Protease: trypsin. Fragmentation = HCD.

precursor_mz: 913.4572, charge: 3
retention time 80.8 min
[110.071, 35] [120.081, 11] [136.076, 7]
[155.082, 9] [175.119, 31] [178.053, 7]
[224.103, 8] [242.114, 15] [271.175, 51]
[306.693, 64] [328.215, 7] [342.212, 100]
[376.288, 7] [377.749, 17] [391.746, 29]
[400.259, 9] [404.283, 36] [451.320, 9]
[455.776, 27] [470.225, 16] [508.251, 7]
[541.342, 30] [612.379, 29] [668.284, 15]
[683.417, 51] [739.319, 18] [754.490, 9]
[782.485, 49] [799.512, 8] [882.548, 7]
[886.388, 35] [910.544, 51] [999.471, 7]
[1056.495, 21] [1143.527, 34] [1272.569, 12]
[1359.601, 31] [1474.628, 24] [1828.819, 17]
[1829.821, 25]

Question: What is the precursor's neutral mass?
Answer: 2737.350 Da [(m/z − 1.00728) × 3].

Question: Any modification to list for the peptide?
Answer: Modified: yes (a TMTpro tag on the N-terminus and carbamidomethylation on C19).

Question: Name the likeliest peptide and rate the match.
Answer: [TMTpro]-VHAAVQPGSLDSESGIFAC[Carbamidomethyl]AFDR
P(correct): 99%

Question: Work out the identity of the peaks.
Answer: 110.07 -> imm(H), 120.08 -> imm(F), 155.08 -> PG internal, 175.12 -> y1+, 224.10 -> PGS-H2O internal, 242.11 -> PGS internal, 271.18 -> b2++, 306.69 -> b3++, 342.21 -> b4++, 376.29 -> a1+, 391.75 -> b5++, 404.28 -> b1+, 455.78 -> b6++, 470.23 -> PGSLD internal, 508.25 -> y4+, 541.34 -> b2+, 612.38 -> b3+, 668.28 -> y5+, 683.42 -> b4+, 739.32 -> y6+, 754.49 -> a5+, 782.49 -> b5+, 882.55 -> a6+, 886.39 -> y7+, 910.54 -> b6+, 999.47 -> y8+, 1056.50 -> y9+, 1143.53 -> y10+, 1272.57 -> y11+, 1359.60 -> y12+, 1474.63 -> y13+, 1828.82 -> y17+, 1829.82 -> y17+ isotope

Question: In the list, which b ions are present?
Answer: b1, b2, b3, b4, b5 and b6.

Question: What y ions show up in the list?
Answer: y1, y4, y5, y6, y7, y8, y9, y10, y11, y12, y13 and y17.